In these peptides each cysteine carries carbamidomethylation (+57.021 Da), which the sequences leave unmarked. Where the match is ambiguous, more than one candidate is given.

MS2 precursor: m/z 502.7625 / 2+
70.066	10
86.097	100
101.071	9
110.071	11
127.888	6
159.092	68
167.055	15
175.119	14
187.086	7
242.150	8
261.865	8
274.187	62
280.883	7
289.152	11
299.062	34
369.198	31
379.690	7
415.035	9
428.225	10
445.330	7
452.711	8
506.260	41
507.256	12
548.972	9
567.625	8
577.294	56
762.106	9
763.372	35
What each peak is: y_1 at 175.119, y_3 at 369.198, y_4 at 506.260, y_5 at 577.294, y_5^2 at 289.152, y_6 at 763.372, b_3 at 242.150, b_4 at 428.225, a_2 at 101.071, immonium L/I at 86.097, immonium H at 110.071, immonium W at 159.092
Proposed peptide: GALWAHHGR
Reliability: 0.99
PTMs: none
Calculated mass: 1003.5100 Da
Error: +0.4 ppm
Matched intensity: 64%
Stretches of unproven order: G1-L3, H7-G8

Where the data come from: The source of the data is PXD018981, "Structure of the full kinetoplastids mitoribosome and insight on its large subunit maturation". Species listed for the study: Leishmania tarentolae and Trypanosoma cruzi cruzi. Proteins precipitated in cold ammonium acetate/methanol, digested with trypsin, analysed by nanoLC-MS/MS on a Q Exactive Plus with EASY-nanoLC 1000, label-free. For digestion, trypsin was used.